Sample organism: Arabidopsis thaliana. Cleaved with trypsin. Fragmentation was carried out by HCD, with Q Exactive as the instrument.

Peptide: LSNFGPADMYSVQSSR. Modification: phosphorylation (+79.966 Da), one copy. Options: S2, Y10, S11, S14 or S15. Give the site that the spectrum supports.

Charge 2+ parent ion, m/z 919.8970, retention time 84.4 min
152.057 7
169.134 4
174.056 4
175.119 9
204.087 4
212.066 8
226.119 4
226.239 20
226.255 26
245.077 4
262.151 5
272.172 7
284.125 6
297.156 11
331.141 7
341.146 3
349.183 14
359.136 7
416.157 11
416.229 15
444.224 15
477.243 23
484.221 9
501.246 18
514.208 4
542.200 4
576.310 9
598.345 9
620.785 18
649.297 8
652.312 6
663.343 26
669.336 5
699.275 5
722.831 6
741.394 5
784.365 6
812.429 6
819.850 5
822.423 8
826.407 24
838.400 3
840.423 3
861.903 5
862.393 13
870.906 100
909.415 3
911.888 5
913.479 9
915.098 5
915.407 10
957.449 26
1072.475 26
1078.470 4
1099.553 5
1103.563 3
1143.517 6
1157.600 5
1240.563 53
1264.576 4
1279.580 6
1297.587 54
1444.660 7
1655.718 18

Evidence: y9 at 1072.475, y11 at 1240.563 and y12 at 1297.587. Fits S2. Does not fit Y10. The assignment to S2 agrees with y9 at 1072.475, y11 at 1240.563 and y12 at 1297.587, while the assignment to S11 does not. On the basis of y9 at 1072.475, y11 at 1240.563 and y12 at 1297.587, the site that fits is S2, not S14. S2 carries the modification: LS[Phospho]NFGPADMYSVQSSR.

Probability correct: 99%
Fragment assignments: [(175.119, "y1"), (226.119, "int(GPA)"), (262.151, "y2"), (284.125, "int(PAD)"), (297.156, "b3-H3PO4"), (341.146, "int(GPAD)"), (349.183, "y3"), (444.224, "b4-H3PO4"), (477.243, "y4"), (501.246, "b5-H3PO4"), (514.208, "a4"), (542.200, "b4"), (576.310, "y5"), (620.785, "y11++"), (649.297, "y12++"), (663.343, "y6"), (669.336, "b7-H3PO4"), (722.831, "y13++"), (784.365, "b8-H3PO4"), (826.407, "y7"), (870.906, "precursor-H3PO4++"), (915.407, "b9-H3PO4"), (957.449, "y8"), (1072.475, "y9"), (1078.470, "b10-H3PO4"), (1143.517, "y10"), (1240.563, "y11"), (1264.576, "b12-H3PO4"), (1279.580, "y12-H2O"), (1297.587, "y12"), (1444.660, "y13")]